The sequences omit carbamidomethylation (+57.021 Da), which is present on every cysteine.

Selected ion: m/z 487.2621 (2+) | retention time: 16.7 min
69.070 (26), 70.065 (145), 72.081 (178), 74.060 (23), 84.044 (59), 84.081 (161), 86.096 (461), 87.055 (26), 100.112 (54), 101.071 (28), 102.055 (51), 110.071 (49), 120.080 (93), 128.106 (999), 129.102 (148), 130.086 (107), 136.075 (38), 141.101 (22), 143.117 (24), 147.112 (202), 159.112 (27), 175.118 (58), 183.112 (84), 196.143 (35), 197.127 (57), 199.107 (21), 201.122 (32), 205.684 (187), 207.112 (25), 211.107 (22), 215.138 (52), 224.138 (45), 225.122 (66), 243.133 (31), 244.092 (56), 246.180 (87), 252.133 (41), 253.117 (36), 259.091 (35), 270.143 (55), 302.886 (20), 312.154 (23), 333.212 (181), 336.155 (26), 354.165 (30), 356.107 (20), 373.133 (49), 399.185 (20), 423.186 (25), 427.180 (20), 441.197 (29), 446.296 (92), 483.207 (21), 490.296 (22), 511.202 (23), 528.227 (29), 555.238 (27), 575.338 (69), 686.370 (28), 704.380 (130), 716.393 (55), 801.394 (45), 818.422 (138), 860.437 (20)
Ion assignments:
147.11: y1 +K
246.18: y2 +V
333.21: y3 +S
446.30: y4 +I
575.34: y5 +E
704.38: y6 +E
818.42: y7 +N
270.14: b2 +(+42.01)-IN
399.19: b3 +E
528.23: b4 +E
129.10: y1-H2O
130.09: y1-NH3
215.14: y4-NH3^2
686.37: y6-H2O
801.39: y7-NH3
252.13: b2-H2O
253.12: b2-NH3
511.20: b4-NH3
128.11: a1
183.11: int. IS-H2O
201.12: int. IS
225.12: int. EI-H2O
243.13: int. EI
244.09: int. NE
259.09: int. EE
373.13: int. NEE
72.08: imm(V)
84.04: imm(E-H2O)
84.08: imm(K-NH3)
86.10: imm(L/I)
87.06: imm(N)
102.06: imm(E)
Best candidate: (+42.01)-INEEISVK
Confidence in the match: leaning, 80%
Also possible: nothing close

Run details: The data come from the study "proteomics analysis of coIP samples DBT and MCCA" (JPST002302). The sample was sourced from Mus musculus. Experimental condition: genotype: wild type; treatment: anti-DBT antibody pull-down. Proteolysis was carried out with trypsin. These are HCD spectra acquired on Q Exactive.